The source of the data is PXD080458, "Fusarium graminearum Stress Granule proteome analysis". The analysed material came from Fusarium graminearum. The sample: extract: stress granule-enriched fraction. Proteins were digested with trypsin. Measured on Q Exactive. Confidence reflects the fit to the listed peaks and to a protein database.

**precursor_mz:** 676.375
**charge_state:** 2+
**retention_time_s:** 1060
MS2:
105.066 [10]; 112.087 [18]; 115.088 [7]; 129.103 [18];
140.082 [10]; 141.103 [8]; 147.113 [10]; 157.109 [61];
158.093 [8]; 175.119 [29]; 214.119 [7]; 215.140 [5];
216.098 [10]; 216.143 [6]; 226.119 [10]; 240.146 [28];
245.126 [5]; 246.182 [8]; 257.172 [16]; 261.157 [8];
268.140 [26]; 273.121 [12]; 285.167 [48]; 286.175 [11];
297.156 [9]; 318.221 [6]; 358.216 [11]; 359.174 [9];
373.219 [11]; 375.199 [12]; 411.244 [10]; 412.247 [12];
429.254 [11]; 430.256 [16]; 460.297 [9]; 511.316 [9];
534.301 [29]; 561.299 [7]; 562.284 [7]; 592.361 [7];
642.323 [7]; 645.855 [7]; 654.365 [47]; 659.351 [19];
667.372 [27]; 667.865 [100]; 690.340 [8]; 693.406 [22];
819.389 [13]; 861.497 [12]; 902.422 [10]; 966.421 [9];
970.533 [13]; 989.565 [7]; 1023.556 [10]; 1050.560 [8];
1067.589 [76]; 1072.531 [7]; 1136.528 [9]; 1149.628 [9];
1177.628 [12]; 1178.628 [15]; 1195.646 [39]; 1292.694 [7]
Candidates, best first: {"RQPPLTPAQTSR": "99%"}
Mods: none | Chemical formula: C57H98N20O18 | Calculated mass: 1350.7368 Da | Backbone bonds with an ion: 8 of 11 | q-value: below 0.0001 | Protein match: lipoyl(octanoyl) transferase (FUG_LOCUS55291, A0A4V6J8R2) | Protein positions: 109-120 | Organism: Gibberella zeae | Measured neutral mass: 1350.735 Da
Peak identities: 112.087 = immonium R-NH3 | 157.109 = y(1)-H2O | 158.093 = y(1)-NH3 | 175.119 = y(1) | 215.140 = internal LT | 226.119 = internal QP | 245.126 = y(2)-NH3 | 257.172 = a(2) | 268.140 = b(2)-NH3 | 285.167 = b(2) | 297.156 = internal PAQ | 534.301 = y(10)++ | 592.361 = b(5) | 642.323 = y(6)-NH3 | 659.351 = y(6) | 667.372 = precursor-H2O++ | 667.865 = precursor-NH3++ | 693.406 = b(6) | 861.497 = b(8) | 970.533 = y(9) | 989.565 = b(9) | 1050.560 = y(10)-NH3 | 1067.589 = y(10) | 1177.628 = b(11) | 1178.628 = y(11)-NH3 | 1195.646 = y(11)